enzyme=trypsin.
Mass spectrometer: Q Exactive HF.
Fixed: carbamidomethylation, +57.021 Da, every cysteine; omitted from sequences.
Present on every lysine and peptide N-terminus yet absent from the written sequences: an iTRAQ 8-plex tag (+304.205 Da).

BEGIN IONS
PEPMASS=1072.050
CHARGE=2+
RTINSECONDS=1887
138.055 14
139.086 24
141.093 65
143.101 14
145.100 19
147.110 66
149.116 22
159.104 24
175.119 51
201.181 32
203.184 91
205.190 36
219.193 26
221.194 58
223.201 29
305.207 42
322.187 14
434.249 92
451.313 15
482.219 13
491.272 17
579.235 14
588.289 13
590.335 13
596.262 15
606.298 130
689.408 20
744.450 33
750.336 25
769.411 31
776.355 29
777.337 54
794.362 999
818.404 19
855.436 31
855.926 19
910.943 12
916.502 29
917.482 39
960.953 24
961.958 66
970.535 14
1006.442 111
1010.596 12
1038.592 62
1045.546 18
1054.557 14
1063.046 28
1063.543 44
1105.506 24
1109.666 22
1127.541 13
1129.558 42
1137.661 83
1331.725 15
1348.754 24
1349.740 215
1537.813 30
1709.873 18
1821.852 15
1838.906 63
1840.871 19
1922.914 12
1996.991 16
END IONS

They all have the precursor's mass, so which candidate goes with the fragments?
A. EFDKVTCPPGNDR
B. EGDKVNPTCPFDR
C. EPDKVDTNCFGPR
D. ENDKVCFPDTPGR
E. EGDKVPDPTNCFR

EGDKVPDPTNCFR, option E.

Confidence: near certain
Labelled peaks: 175.12 y1, 322.19 y2, 482.22 y3, 596.26 y4, 794.36 y6, 1006.44 y8, 1105.51 y9, 1537.81 y10, 769.41 y10++, 1709.87 y12, 855.44 y12++, 434.25 b1, 491.27 b2, 606.30 b3, 1038.59 b4, 1137.66 b5, 1349.74 b7, 579.24 y4-NH3, 776.36 y6-H2O, 777.34 y6-NH3, 818.40 y11-NH3++, 588.29 b3-H2O, 1331.73 b7-H2O, 1063.05 parent-H2O++, 1063.54 parent-NH3++